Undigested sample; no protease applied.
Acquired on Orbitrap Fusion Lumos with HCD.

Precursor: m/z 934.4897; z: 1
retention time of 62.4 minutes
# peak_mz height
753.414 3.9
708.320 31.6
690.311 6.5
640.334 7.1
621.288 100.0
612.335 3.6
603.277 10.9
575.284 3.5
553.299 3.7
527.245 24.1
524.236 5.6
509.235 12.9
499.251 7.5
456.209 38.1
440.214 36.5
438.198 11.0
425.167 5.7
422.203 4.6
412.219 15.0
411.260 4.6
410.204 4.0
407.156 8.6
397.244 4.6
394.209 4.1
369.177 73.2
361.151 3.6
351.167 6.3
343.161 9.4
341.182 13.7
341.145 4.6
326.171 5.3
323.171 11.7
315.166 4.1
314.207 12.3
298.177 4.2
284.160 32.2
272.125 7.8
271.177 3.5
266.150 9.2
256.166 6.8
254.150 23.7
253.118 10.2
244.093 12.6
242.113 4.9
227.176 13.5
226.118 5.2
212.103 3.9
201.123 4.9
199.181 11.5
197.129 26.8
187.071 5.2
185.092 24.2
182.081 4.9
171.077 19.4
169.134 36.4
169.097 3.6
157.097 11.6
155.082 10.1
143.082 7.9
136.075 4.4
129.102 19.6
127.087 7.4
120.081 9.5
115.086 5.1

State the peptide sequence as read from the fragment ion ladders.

The neutral mass of the precursor (m/z 934.4897, 1+) is 933.482 Da.

The y-ion series, read from the C-terminus, with a start of 19.018 (water plus a proton):
y1 182.081: +163.063 = Y
y2 253.118: +71.037 = A
y4 425.167: +172.049 = tentatively D + G, order unknown
y5 524.236: +99.069 = V
y6 621.288: +97.052 = P
y7 708.320: +87.032 = S
From the end of the y ladder to the whole peptide (MH+): 226.17 = tentatively L/I + L/I

b ions in order from the N-terminus, measured from a proton (1.007):
b2 227.176: +226.169 = tentatively L/I + L/I
b3 314.207: +87.031 = S
b4 411.260: +97.053 = P
b 753.414: +342.154 = unidentified residues
Remaining mass between the last b ion and MH+ - H2O: 163.07 = Y

Together the steps give <226.169>SPV<172.049>AY, with each open stretch written as its mass.

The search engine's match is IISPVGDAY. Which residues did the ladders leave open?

226.169 Da is II, whose residues add up to 226.168.
172.049 Da is GD, whose residues add up to 172.048.
Peptide mass: 933.481 Da (calculated).

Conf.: 0.99
Peak assignments:
  136.075 imm. Y
  182.081 y1
  199.181 a2
  227.176 b2
  244.093 internal-GDA
  253.118 y2
  254.150 internal-PVG
  266.150 internal-SPV-H2O
  272.125 internal-VGD
  284.160 internal-SPV
  298.177 internal-ISP
  314.207 b3
  341.182 internal-SPVG
  343.161 internal-VGDA
  369.177 internal-PVGD
  397.244 internal-ISPV
  407.156 y4-H2O
  411.260 b4
  425.167 y4
  440.214 internal-PVGDA
  524.236 y5
  603.277 y6-H2O
  621.288 y6
  690.311 y7-H2O
  708.320 y7
  753.414 b8